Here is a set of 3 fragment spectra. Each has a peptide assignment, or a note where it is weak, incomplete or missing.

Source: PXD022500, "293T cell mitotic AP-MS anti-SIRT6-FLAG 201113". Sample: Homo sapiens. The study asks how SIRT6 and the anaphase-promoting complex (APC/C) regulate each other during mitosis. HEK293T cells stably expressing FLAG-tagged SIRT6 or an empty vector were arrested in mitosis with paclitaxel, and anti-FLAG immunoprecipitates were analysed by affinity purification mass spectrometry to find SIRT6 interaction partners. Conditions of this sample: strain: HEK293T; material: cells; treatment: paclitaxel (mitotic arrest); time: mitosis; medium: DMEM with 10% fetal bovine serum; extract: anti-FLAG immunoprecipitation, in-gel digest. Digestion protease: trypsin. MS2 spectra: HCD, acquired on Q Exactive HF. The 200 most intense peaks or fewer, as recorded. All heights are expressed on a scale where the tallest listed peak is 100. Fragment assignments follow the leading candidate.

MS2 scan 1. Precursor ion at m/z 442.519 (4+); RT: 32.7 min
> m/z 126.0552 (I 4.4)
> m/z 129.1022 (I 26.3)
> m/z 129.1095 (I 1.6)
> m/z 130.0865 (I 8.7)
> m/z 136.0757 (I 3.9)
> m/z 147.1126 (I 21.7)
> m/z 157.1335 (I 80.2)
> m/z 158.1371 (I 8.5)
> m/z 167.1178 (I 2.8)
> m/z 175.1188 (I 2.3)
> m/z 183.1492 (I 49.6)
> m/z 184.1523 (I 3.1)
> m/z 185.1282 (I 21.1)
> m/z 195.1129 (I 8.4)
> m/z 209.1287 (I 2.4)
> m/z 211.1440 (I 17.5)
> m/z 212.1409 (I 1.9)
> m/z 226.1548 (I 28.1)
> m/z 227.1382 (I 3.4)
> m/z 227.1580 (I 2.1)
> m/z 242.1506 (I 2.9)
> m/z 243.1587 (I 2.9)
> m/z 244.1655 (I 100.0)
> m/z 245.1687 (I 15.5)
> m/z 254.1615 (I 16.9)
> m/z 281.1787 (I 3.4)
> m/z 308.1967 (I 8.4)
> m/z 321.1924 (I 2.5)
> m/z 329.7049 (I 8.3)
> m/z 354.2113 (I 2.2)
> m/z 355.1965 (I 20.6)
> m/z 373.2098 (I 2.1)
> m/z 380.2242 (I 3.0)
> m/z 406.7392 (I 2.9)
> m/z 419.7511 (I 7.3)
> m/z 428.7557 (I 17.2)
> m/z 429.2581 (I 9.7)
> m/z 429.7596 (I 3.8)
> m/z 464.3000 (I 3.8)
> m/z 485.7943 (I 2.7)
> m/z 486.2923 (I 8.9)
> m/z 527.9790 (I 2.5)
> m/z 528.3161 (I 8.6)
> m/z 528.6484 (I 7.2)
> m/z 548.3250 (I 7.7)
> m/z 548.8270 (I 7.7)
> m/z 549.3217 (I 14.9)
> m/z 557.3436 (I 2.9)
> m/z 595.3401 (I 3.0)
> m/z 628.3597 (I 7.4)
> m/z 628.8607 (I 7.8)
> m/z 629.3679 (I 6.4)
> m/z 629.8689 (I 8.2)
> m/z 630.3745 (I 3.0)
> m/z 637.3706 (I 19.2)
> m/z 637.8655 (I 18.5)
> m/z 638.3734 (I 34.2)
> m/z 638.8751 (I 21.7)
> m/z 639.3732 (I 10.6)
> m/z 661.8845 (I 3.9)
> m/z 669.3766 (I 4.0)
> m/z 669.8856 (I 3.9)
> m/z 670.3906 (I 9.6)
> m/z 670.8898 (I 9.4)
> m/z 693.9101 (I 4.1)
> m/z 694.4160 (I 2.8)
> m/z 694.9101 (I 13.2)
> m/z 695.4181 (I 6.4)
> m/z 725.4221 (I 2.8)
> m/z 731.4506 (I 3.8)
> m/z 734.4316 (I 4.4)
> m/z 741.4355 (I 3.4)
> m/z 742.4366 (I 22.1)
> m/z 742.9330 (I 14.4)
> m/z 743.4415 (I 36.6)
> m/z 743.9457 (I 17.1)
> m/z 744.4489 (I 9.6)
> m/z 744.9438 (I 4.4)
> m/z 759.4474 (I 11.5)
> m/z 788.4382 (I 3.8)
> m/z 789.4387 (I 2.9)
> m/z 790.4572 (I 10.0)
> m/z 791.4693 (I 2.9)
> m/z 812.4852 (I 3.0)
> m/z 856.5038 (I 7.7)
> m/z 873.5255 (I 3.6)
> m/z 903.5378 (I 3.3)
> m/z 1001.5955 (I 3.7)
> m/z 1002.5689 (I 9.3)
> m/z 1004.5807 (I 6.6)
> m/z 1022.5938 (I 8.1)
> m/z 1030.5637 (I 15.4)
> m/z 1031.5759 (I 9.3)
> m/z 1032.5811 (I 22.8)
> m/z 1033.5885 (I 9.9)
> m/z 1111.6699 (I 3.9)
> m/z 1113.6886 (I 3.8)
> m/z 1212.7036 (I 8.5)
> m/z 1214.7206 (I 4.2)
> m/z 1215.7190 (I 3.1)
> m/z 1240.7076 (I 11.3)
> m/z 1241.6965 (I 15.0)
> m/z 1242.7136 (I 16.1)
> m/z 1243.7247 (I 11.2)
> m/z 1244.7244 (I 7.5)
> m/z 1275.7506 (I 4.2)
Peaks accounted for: 147.11 [y1+ +K], 244.17 [y2+ +P], 373.21 [y3+ +E], 486.29 [y4+ +L], 812.49 [y7+ +TPK], 1022.59 [y9+ +PP[+15.9949]], 1275.75 [y11+ +PR], 638.37 [y11++], 694.91 [y12++ +L], 743.44 [y13++ +P], 528.32 [y14+++ +P], 185.13 [b2+ +AL], 129.10 [y1-H2O+], 130.09 [y1-NH3+], 226.15 [y2-H2O+], 227.14 [y2-NH3+], 355.20 [y3-H2O+], 1004.58 [y9-H2O+], 734.43 [y13-H2O++], 167.12 [b2-H2O+], 157.13 [a2+], 183.15 [internal-LP-CO], 195.11 [internal-PP], 211.14 [internal-LP], 254.16 [internal-PR], 308.20 [internal-LPP], 464.30 [internal-PLPR], 158.14 [a2+ iso1], 184.15 [internal-LP-CO iso1], 227.16 [y2-H2O+ iso1], 245.17 [y2+ iso1], 528.65 [y14+++ iso1], 638.88 [y11++ iso1], 639.37 [y11++ iso2], 695.42 [y12++ iso1], 743.95 [y13++ iso1], 744.45 [y13++ iso2], 744.94 [y13++ iso3]
Interpretation: ALPPLPRPP[+15.9949]TPKLEPK
Chance of being right: 0.40
Also possible: ALPPLPRP[+15.9949]PTPKLEPK, probability 0.30

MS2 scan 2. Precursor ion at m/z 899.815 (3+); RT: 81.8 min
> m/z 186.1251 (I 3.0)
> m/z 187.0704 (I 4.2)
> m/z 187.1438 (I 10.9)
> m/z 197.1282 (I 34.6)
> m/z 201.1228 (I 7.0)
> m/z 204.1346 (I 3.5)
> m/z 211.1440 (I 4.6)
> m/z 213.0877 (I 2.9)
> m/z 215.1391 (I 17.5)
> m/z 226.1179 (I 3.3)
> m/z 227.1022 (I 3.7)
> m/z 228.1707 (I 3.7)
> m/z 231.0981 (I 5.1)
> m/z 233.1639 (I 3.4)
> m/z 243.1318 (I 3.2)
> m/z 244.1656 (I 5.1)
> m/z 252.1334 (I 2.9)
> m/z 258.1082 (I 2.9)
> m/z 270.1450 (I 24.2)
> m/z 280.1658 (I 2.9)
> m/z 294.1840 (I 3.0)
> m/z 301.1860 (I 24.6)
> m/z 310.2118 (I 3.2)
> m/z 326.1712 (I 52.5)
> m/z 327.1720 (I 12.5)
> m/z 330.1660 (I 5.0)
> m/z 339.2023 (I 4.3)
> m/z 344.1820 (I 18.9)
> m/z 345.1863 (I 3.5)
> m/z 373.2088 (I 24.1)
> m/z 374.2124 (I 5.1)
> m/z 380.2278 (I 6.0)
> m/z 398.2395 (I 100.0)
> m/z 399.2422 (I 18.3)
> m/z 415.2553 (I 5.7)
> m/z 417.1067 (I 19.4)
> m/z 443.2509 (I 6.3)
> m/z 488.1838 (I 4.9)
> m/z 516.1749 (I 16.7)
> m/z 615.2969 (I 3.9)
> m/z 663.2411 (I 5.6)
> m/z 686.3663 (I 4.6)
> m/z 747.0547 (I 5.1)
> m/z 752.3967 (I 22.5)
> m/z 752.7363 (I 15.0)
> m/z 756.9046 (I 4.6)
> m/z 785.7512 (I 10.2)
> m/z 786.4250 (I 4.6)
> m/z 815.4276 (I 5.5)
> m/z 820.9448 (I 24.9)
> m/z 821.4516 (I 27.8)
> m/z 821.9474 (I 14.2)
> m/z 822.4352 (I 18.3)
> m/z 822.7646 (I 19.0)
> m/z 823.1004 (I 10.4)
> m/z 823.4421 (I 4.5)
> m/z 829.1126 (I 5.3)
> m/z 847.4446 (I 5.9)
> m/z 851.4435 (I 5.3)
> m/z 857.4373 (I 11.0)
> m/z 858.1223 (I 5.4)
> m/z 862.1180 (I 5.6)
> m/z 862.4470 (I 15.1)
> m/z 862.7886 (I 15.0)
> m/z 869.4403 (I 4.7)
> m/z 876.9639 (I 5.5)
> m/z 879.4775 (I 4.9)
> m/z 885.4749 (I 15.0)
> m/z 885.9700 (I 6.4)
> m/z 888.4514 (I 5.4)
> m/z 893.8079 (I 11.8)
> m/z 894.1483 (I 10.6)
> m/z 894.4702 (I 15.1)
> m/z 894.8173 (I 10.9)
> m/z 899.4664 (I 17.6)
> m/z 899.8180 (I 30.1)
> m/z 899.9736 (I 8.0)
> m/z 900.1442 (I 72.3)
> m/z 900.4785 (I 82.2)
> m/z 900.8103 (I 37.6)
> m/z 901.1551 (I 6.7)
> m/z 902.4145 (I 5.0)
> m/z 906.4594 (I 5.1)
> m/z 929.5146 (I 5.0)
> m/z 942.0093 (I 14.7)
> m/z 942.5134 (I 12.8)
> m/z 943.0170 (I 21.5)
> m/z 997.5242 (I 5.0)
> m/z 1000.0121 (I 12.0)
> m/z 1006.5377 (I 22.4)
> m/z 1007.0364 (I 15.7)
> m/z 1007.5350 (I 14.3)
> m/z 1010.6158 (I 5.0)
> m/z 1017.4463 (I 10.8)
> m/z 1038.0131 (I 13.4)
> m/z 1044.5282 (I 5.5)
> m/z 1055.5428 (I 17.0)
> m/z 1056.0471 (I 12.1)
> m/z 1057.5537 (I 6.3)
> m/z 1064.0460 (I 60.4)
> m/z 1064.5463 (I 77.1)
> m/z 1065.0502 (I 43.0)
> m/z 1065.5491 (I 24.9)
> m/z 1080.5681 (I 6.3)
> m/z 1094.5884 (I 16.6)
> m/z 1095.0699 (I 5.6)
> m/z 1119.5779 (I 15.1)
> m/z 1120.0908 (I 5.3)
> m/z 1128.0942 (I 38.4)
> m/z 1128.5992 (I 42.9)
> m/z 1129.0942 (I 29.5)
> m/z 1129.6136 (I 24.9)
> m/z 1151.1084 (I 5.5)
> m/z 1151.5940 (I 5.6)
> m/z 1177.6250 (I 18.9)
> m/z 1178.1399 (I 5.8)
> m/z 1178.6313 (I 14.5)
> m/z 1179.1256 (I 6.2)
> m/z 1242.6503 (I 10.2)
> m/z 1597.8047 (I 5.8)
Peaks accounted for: 204.13 [y2+ +GK], 301.19 [y3+ +P], 398.24 [y4+ +P], 820.94 [y15++], 885.47 [y16++ +E], 942.01 [y17++ +L], 1006.54 [y18++ +E], 1064.05 [y19++ +D], 1128.09 [y20++ +K], 1177.63 [y21++ +V], 862.12 [y23+++ +TE], 215.14 [b2+ +LT], 344.18 [b3+ +E], 443.25 [b4+ +V], 686.37 [b6+ +KD], 815.43 [b7+ +E], 1057.55 [b9+ +LE], 186.13 [y2-H2O+], 380.23 [y4-H2O+], 876.96 [y16-NH3++], 997.52 [y18-H2O++], 1055.54 [y19-NH3++], 1119.58 [y20-NH3++], 197.13 [b2-H2O+], 326.17 [b3-H2O+], 1000.01 [b17-H2O++], 187.14 [a2+], 415.26 [a4+], 893.81 [p-H2O+++], 899.82 [p+++], 211.14 [internal-PL], 213.09 [internal-TE-H2O], 227.10 [internal-EP], 228.17 [internal-VK], 231.10 [internal-TE], 243.13 [internal-EL], 252.13 [internal-PPG], 258.11 [internal-EQ], 330.17 [internal-TEV], 327.17 [b3-H2O+ iso1], 345.19 [b3+ iso1], 399.24 [y4+ iso1], 821.45 [y15++ iso1], 821.95 [y15++ iso2], 862.45 [y23+++ iso1], 862.79 [y23+++ iso2], 885.97 [y16++ iso1], 894.15 [p-H2O+++ iso1], 942.51 [y17++ iso1], 943.02 [y17++ iso2], 1007.04 [y18++ iso1], 1007.54 [y18++ iso2], 1056.05 [y19-NH3++ iso1], 1064.55 [y19++ iso1], 1065.05 [y19++ iso2], 1065.55 [y19++ iso3], 1128.60 [y20++ iso1], 1129.09 [y20++ iso2]
Interpretation: LTEVKDELEPLLELVEQGIIPPGK + a calcium ion in place of two protons (+37.947 Da) (site open)
Chance of being right: 0.40

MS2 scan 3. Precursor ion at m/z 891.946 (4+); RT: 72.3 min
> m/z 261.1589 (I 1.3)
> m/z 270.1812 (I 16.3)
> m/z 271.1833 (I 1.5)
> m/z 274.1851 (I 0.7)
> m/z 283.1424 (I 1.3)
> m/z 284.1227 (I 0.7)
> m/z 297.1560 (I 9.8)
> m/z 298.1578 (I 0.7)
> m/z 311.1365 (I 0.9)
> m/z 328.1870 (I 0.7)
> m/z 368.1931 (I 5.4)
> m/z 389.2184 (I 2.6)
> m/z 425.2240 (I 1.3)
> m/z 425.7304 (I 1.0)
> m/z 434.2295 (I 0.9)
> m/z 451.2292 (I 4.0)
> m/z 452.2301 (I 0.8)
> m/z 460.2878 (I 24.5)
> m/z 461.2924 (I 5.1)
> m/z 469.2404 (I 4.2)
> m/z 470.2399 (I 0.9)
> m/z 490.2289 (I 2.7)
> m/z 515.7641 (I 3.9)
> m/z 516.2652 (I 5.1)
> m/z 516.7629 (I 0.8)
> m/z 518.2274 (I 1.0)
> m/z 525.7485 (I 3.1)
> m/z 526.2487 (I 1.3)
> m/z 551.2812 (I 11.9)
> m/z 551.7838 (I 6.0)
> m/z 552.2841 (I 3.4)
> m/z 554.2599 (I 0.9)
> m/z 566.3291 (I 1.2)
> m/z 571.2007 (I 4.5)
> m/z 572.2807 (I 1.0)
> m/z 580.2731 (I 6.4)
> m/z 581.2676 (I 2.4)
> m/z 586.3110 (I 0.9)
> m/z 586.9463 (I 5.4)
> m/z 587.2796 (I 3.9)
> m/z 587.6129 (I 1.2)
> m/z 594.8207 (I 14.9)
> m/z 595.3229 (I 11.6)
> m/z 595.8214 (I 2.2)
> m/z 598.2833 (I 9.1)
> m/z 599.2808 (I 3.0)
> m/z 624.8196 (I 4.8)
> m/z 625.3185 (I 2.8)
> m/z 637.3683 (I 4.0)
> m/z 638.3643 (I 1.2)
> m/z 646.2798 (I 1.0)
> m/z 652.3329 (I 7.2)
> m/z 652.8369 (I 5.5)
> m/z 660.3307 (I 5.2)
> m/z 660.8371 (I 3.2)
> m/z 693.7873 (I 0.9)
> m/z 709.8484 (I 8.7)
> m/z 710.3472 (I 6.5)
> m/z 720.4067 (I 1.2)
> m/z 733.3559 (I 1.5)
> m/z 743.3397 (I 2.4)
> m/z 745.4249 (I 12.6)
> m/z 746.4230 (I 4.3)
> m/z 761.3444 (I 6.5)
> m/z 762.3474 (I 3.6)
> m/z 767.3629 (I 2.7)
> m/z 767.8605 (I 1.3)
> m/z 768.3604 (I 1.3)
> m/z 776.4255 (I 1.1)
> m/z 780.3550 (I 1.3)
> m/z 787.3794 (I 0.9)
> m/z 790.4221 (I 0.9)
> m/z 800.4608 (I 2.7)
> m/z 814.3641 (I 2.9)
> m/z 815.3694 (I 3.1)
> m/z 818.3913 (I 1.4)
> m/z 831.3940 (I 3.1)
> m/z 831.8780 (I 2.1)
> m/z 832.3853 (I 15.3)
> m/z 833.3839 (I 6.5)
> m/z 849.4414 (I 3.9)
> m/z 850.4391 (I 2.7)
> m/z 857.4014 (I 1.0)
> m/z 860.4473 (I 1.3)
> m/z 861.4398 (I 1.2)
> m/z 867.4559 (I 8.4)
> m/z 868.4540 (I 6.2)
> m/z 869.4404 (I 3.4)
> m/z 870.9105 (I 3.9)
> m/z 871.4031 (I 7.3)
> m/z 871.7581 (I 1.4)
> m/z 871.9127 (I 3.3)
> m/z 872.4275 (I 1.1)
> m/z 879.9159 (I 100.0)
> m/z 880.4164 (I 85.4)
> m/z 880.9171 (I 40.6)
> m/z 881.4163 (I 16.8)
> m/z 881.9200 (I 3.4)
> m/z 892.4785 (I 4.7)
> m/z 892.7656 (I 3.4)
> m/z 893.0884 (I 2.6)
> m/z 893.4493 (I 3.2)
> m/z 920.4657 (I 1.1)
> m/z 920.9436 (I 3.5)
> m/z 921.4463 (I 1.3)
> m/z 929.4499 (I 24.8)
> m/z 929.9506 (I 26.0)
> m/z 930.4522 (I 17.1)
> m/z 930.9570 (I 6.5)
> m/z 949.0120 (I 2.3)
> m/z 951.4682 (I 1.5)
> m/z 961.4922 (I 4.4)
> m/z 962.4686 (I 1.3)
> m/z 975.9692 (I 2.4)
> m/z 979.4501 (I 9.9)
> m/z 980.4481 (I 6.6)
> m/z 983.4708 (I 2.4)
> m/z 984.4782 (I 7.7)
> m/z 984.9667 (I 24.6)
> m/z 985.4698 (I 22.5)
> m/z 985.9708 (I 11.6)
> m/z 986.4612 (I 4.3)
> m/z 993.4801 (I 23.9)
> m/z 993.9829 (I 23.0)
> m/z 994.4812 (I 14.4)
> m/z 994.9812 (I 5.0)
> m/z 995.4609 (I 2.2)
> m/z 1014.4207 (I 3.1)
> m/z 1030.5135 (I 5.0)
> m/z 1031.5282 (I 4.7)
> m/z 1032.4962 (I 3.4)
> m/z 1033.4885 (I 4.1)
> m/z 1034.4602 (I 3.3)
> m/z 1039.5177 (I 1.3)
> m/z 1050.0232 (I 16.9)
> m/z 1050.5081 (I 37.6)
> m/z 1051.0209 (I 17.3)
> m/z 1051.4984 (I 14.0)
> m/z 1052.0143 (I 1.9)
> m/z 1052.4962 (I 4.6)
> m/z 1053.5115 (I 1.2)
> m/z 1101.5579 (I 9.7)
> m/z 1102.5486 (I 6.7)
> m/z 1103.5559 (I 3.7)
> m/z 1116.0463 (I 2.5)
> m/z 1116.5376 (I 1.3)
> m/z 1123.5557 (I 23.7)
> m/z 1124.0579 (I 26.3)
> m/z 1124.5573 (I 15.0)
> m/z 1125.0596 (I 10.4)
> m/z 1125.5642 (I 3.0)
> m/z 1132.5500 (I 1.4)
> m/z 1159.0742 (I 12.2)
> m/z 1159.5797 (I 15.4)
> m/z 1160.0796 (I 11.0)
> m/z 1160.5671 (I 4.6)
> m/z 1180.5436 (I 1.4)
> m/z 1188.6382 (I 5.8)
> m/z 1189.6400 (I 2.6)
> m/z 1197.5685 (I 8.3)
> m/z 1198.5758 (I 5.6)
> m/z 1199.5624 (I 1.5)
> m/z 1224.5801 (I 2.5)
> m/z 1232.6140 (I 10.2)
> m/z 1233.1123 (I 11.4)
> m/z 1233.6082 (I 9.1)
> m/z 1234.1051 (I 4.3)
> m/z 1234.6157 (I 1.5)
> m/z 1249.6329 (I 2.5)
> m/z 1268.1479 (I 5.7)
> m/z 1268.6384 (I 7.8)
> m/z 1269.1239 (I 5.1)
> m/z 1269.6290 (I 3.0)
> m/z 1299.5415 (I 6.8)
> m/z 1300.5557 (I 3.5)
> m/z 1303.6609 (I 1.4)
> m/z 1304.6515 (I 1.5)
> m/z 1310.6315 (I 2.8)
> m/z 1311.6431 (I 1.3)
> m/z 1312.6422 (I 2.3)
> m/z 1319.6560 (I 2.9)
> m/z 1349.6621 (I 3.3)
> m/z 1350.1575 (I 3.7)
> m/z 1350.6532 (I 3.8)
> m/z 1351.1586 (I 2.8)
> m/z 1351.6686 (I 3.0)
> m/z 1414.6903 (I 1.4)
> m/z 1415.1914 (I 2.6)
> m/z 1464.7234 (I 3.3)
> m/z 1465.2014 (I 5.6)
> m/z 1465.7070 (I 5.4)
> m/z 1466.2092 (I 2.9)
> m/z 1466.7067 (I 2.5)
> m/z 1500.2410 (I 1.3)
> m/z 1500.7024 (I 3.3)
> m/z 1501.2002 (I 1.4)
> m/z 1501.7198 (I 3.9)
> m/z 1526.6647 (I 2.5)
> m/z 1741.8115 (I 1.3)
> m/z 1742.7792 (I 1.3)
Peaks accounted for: 274.19 [y2+ +VR], 460.29 [y4+ +SV], 745.42 [y7+ +AVD], 860.45 [y8+ +D], 961.49 [y9+ +T], 1188.64 [y11+ +AR], 594.82 [y11++], 1303.66 [y12+ +D], 652.33 [y12++], 709.85 [y13++ +D], 767.36 [y14++ +D], 831.39 [y15++ +Q], 879.92 [y16++ +P], 586.95 [y16+++], 929.45 [y17++ +V], 993.48 [y18++ +Q], 1050.02 [y19++ +I], 1123.56 [y20++ +F], 1159.07 [y21++ +A], 1232.61 [y22++ +F], 1349.66 [y24++ +YA], 270.18 [b2+ +[+57.0215]-VL], 566.33 [b5+ +PAQ], 637.37 [b6+ +A], 867.46 [b8+ +TE], 1030.51 [b9+ +Y], 1101.56 [b10+ +A], 1319.66 [b12+ +FA], 586.31 [y11-NH3++], 1741.81 [y16-NH3+], 870.91 [y16-H2O++], 871.40 [y16-NH3++], 920.94 [y17-NH3++], 984.48 [y18-H2O++], 984.97 [y18-NH3++], 720.41 [b7-H2O+], 849.44 [b8-H2O+], 261.16 [internal-FI], 297.16 [internal-PAQ], 368.19 [internal-PAQA], 389.22 [internal-FIQ], 469.24 [internal-PAQAT], 571.20 [internal-PQDDD], 598.28 [internal-PAQATE], 271.18 [b2+ iso1], 298.16 [internal-PAQ iso1], 461.29 [y4+ iso1], 470.24 [internal-PAQAT iso1], 587.28 [y16+++ iso1], 587.61 [y16+++ iso2], 595.32 [y11++ iso1], 595.82 [y11++ iso2], 652.84 [y12++ iso1], 710.35 [y13++ iso1], 746.42 [y7+ iso1], 767.86 [y14++ iso1], 768.36 [y14++ iso2], 850.44 [b8-H2O+ iso1], 868.45 [b8+ iso1], 871.91 [y16-NH3++ iso1], 880.42 [y16++ iso1], 880.92 [y16++ iso2], 881.42 [y16++ iso3], 921.45 [y17-NH3++ iso1], 929.95 [y17++ iso1], 930.45 [y17++ iso2], 930.96 [y17++ iso3], 985.47 [y18-NH3++ iso1], 985.97 [y18-NH3++ iso2], 993.98 [y18++ iso1], 994.48 [y18++ iso2], 994.98 [y18++ iso3], 1124.06 [y20++ iso1], 1124.56 [y20++ iso2], 1125.06 [y20++ iso3], 1159.58 [y21++ iso1], 1160.08 [y21++ iso2], 1189.64 [y11+ iso1], 1233.11 [y22++ iso1], 1233.61 [y22++ iso2], 1234.11 [y22++ iso3], 1350.16 [y24++ iso1], 1350.65 [y24++ iso2], 1351.16 [y24++ iso3]
Interpretation: [+57.0215]-VLPAQATEYAFAFIQVPQDDDARTDAVDSVVR
Chance of being right: 0.60